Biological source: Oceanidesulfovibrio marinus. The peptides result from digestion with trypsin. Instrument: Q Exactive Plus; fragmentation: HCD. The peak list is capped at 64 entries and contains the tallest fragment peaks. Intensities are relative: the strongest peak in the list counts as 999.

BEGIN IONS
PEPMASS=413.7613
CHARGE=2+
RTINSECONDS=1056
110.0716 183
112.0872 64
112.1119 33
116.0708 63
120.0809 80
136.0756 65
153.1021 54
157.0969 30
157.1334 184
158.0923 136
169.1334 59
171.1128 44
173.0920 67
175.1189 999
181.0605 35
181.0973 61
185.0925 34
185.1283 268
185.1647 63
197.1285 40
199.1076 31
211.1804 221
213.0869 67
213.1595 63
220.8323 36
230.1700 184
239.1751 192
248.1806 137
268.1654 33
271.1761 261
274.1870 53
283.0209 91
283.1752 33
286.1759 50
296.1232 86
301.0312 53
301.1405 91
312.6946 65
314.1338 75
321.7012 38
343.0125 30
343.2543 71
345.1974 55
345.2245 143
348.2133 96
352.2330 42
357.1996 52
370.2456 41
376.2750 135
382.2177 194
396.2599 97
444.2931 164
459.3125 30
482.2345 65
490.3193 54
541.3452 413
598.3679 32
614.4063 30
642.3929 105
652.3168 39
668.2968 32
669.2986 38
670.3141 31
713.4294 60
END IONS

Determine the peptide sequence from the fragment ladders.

The precursor has m/z 413.7613 and charge 2+, which gives a neutral mass of 825.508 Da.

The y ions, taken from the C-terminus, build up from water plus a proton (19.018):
y1 175.1189: +156.1011 = R
y2 274.1870: +99.0681 = V
y3 345.2245: +71.0375 = A
y4 444.2931: +99.0686 = V
y5 541.3452: +97.0521 = P
y6 642.3929: +101.0477 = T
y7 713.4294: +71.0365 = A
Whole peptide (MH+) minus the last y ion: 113.09 = L/I

b series from the N-terminal end, starting value H+ (1.007):
b2 185.1283: +184.1210 = tentatively A + L/I, order unknown
b3 286.1759: +101.0476 = T

Matched to LATPVAVR, 825.507 Da calc. Caveat: nothing in these steps tells L from I.

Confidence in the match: very strong, 99%
Explained peaks: y1 (175.1189) | y2 (274.1870) | y3 (345.2245) | y4 (444.2931) | y5 (541.3452) | y5^2 (271.1761) | y6 (642.3929) | y6^2 (321.7012) | y7 (713.4294) | b2 (185.1283) | b3 (286.1759) | y1-17 (158.0923) | y6-18^2 (312.6946) | y7-18^2 (348.2133) | b3-18 (268.1654) | a2 (157.1334) | internal PV-28 (169.1334) | internal VA (171.1128) | internal AT (173.0920) | internal TP-18 (181.0973) | internal PV (197.1285) | internal TP (199.1076) | R-17 immonium (112.0872)